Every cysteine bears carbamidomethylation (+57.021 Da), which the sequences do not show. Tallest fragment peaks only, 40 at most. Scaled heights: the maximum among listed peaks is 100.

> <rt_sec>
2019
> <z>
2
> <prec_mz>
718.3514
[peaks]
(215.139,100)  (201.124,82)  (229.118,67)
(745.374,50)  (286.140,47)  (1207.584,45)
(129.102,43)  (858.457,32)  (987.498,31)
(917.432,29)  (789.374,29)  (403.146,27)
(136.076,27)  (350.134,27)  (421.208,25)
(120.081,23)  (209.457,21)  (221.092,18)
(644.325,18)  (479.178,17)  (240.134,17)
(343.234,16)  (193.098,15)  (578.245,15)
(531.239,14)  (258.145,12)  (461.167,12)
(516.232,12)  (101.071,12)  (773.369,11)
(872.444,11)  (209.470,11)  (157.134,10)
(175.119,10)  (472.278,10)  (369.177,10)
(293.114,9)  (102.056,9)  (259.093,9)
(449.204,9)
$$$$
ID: VEGYEIGSEEKPV - very high
Mods: none
Chemical formula: C63H98N14O24
Calculated mass: 1434.6878 Da
Share of listed intensity explained: 71%
Specificity: one end was not made by the enzyme
Peak assignments:
m/z 215.139: y2
m/z 343.234: y3
m/z 472.278: y4
m/z 745.374: y7
m/z 858.457: y8
m/z 987.498: y9
m/z 1207.584: y11
m/z 229.118: b2
m/z 286.140: b3
m/z 449.204: b4
m/z 578.245: b5
m/z 201.124: a2
m/z 258.145: a3
m/z 421.208: a4
m/z 193.098: internal GY-CO
m/z 221.092: internal GY
m/z 259.093: internal EE
m/z 293.114: internal YE
m/z 350.134: internal EGY
m/z 403.146: internal GSEE
m/z 479.178: internal EGYE
m/z 102.056: immonium E
m/z 136.076: immonium Y

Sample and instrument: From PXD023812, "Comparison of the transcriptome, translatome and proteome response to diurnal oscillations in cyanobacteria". The sample was taken from Synechocystis sp. PCC 6803 substr. GT-I. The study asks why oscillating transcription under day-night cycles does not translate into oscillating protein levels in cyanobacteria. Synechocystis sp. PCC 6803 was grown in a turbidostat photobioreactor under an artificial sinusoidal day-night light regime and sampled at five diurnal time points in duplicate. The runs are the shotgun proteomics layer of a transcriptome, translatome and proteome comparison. Protein cleavage by trypsin. For these measurements the instrument was Q Exactive HF and fragmentation was done by HCD.